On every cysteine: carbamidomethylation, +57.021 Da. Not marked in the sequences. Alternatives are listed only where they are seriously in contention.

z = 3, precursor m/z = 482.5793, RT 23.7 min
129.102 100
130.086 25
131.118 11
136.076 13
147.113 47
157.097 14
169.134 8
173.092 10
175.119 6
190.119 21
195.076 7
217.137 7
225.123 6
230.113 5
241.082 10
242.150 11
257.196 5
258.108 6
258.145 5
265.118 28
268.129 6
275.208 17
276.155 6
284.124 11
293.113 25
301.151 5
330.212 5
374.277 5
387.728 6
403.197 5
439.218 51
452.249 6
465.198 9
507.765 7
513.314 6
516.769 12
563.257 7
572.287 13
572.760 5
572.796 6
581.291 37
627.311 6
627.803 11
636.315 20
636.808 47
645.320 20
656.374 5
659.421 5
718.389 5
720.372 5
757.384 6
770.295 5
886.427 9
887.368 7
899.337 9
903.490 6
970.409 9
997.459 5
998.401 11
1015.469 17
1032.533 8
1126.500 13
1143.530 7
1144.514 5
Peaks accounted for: 129.102 is a1+, 130.086 is y1-NH3+, 147.113 is y1+, 157.097 is b1+, 230.113 is internal QE-CO, 257.196 is y2-H2O+, 258.108 is internal QE, 268.129 is b2-NH3+, 275.208 is y2+, 330.212 is y5++, 374.277 is y3+, 387.728 is y6++, 452.249 is y7++, 507.765 is y8-H2O++, 513.314 is internal REVK, 516.769 is y8++, 572.287 is y9-H2O++, 581.291 is y9++, 636.315 is y10-H2O++, 636.808 is y10-NH3++, 645.320 is y10++, 659.421 is y5+, 903.490 is y7+, 1032.533 is y8+
Proposed peptides: {"[+43.0058]-LQEEEDREVKK": "almost certain, 99%"}
Mods: carbamylation on the N-terminus
Molecular formula: C59H100N18O24
Calculated mass: 1444.7158 Da
Intensity explained: 51%
Cleavages seen: 9 of 10
Protein: Ras association domain-containing protein 2 (RASSF2, P50749)
Taxon: Homo sapiens
Observed mass: 1444.716 Da

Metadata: The sample analysed here came from Homo sapiens. Sample details: clinical group: histologically normal; time: adult; material: CD4+ T cells; extract: basic reversed-phase peptide fractionation; method: basic reversed-phase fractionation, LTQ Orbitrap Elite; fraction: 13. The peptides result from digestion with trypsin. The fragmentation method was HCD.